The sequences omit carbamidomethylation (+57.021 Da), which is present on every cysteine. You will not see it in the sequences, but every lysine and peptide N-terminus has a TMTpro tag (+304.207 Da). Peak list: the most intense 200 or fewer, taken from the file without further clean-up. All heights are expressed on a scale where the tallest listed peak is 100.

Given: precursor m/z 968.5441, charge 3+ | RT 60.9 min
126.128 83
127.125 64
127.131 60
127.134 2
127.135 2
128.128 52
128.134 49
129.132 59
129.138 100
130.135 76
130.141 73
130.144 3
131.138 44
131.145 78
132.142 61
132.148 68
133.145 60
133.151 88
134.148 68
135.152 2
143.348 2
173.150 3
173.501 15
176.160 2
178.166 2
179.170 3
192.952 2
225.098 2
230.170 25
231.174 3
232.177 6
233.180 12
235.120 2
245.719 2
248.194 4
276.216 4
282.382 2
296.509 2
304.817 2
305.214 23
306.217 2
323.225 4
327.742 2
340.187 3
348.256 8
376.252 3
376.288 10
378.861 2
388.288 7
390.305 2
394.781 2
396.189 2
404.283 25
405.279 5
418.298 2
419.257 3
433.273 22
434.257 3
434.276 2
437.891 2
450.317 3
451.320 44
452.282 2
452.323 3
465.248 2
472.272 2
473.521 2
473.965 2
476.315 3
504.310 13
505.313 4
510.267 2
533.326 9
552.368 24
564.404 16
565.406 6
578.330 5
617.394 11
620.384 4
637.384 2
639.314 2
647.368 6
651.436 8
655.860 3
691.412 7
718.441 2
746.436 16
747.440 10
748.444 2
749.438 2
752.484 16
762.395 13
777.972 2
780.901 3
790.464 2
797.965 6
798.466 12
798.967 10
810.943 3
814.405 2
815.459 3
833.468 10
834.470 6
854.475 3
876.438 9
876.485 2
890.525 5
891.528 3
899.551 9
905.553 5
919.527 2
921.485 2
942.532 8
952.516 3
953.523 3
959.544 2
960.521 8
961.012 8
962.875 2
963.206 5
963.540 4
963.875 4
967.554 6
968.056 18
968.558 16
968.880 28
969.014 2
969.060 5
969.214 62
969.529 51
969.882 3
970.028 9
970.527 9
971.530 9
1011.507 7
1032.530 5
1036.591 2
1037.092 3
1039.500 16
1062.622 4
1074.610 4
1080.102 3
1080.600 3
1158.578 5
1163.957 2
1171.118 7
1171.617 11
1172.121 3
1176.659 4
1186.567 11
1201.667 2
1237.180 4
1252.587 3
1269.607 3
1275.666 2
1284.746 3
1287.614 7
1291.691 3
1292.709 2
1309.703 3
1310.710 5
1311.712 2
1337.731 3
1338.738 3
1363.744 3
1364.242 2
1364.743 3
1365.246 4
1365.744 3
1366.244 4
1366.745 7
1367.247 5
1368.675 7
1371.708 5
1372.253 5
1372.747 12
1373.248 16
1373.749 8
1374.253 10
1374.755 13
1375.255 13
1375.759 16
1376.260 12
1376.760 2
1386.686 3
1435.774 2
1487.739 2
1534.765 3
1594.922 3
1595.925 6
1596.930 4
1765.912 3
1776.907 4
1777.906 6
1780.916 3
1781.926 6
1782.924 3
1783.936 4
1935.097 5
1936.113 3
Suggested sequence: QALESHPLEPGRPLPSPNDLK [99%]
Formula: C117[13C]14H213N31[15N]4O38; Calculated mass: 2902.6162 Da; Error: -2.0 ppm; Bond coverage: 12 of 20; Residues the ladder does not order: H6-E9, G11-R12, P13-L14, P15-S16, P17-D19
What each peak is: 126.128 is tag reporter; 127.125 is tag reporter; 127.131 is tag reporter; 127.134 is tag reporter; 127.135 is tag reporter; 128.128 is tag reporter; 128.134 is tag reporter; 129.132 is tag reporter; 129.138 is tag reporter; 130.135 is tag reporter; 130.141 is tag reporter; 130.144 is tag reporter; 131.138 is tag reporter; 131.145 is tag reporter; 132.142 is tag reporter; 132.148 is tag reporter; 133.145 is tag reporter; 133.151 is tag reporter; 134.148 is tag reporter; 135.152 is tag reporter; 305.214 is tag ion; 306.217 is tag ion iso1; 340.187 is internal PLE; 396.189 is internal PSPN; 405.279 is a1; 433.273 is b1; 434.276 is b1 iso1; 451.320 is y1; 452.323 is y1 iso1; 476.315 is a2; 504.310 is b2; 505.313 is b2 iso1; 564.404 is y2; 565.406 is y2 iso1; 617.394 is b3; 718.441 is a4; 746.436 is b4; 747.440 is b4 iso1; 748.444 is b4 iso2; 749.438 is y11 2+; 797.965 is y12 2+; 815.459 is b5-H2O; 833.468 is b5; 834.470 is b5 iso1; 890.525 is y5; 891.528 is y5 iso1; 952.516 is b6-H2O; 953.523 is b6-H2O iso1; 959.544 is y6-H2O; 962.875 is p-NH3 3+; 963.206 is p-NH3 3+ iso1; 963.540 is p-NH3 3+ iso2; 963.875 is p-NH3 3+ iso3; 1074.610 is y7; 1284.746 is y9; 1291.691 is b9-H2O; 1309.703 is b9; 1310.710 is b9 iso1; 1311.712 is b9 iso2; 1594.922 is y12; 1595.925 is y12 iso1; 1596.930 is y12 iso2

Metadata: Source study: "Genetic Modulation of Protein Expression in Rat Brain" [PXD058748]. Sample species: Rattus norvegicus. Recorded for this sample: material: whole brain. Digestion: trypsin. Mass spectrometer: Orbitrap Fusion. Fragmentation method: HCD.